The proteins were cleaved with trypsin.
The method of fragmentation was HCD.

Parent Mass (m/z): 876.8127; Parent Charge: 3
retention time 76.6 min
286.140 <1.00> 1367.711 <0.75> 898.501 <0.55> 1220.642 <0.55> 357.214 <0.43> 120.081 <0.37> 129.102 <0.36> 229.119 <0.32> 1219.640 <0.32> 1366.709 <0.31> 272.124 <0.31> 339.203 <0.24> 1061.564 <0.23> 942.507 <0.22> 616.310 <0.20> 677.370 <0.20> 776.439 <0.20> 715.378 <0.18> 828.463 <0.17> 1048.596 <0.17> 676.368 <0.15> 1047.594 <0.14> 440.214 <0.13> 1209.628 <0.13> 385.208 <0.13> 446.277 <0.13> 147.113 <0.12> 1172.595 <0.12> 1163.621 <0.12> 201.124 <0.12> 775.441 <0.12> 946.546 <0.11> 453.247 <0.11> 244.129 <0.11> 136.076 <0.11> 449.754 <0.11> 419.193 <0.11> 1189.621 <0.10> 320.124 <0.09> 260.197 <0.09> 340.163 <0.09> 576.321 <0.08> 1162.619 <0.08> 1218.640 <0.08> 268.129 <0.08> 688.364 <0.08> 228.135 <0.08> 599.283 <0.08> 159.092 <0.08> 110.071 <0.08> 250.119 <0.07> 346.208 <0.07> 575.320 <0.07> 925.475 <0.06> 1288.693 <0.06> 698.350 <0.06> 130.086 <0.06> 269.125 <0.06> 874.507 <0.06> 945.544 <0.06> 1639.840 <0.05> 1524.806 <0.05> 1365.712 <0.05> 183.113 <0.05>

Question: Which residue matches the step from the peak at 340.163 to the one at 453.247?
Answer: The two peaks differ by 113.084; this matches leucine or isoleucine (L/I), residue mass 113.084.

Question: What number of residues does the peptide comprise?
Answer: The peptide has 24 residues.

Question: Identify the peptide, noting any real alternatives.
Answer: {"PGNALYVINPSTLVQYPLNDIAQK": "fairly confident, 90%"}

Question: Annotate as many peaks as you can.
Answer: y(1)-H2O 129.102; y(1)-NH3 130.086; immonium Y 136.076; y(1) 147.113; internal PST-H2O 268.129; b(3) 269.125; internal PST 286.140; b(4) 340.163; y(3) 346.208; internal PLND 440.214; y(8)++ 449.754; b(5) 453.247; b(6)-NH3 599.283; b(6) 616.310; y(6) 688.364; b(7)-NH3 698.350; b(7) 715.378; b(8) 828.463; y(8) 898.501; b(9)-NH3 925.475; b(9) 942.507; y(9) 1061.564; y(10)-NH3 1172.595; y(10) 1189.621; b(12)-H2O 1209.628; y(11) 1288.693